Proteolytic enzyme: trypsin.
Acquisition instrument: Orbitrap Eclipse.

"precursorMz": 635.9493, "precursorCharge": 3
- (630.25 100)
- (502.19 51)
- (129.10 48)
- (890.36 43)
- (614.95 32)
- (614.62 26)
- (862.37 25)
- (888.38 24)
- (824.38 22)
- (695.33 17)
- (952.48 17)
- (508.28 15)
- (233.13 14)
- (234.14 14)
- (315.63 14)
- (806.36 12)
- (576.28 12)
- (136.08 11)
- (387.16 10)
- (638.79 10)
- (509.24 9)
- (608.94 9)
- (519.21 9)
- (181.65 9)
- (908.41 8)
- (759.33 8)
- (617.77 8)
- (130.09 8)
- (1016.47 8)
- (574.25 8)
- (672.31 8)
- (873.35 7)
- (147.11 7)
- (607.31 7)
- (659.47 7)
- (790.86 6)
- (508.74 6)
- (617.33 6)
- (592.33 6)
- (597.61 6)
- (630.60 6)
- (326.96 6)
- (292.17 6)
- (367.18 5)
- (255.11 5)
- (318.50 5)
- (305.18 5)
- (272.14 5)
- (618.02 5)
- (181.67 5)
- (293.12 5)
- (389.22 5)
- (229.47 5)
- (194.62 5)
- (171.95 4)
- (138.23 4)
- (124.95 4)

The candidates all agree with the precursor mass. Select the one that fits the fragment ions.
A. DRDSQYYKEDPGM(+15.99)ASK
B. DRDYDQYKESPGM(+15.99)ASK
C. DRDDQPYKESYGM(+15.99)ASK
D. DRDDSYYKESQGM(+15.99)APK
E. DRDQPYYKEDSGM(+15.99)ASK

C fits best. Matching the b and y ions to the spectrum gives 5 for A, 5 for B, 17 for C, 4 for D and 5 for E.

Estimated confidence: 0.99
Identified fragments:
129.10: y1-H2O
130.09: y1-NH3
136.08: immonium Y
147.11: y1
234.14: y2
255.11: b2-NH3
292.17: internal YK
305.18: y3
315.63: b5++
387.16: b3
389.22: internal PYK
502.19: b4
508.74: y9++
509.24: y5
574.25: b9++
614.62: precursor-CH4SO+++
614.95: precursor-CH4SO+++ isotope
617.77: b10++
630.25: b5
638.79: y11++
672.31: y6
695.33: y7-CH4SO
759.33: y7
824.38: y8-CH4SO
862.37: a7
873.35: b7-NH3
888.38: y8
890.36: b7
952.48: y9-CH4SO
1016.47: y9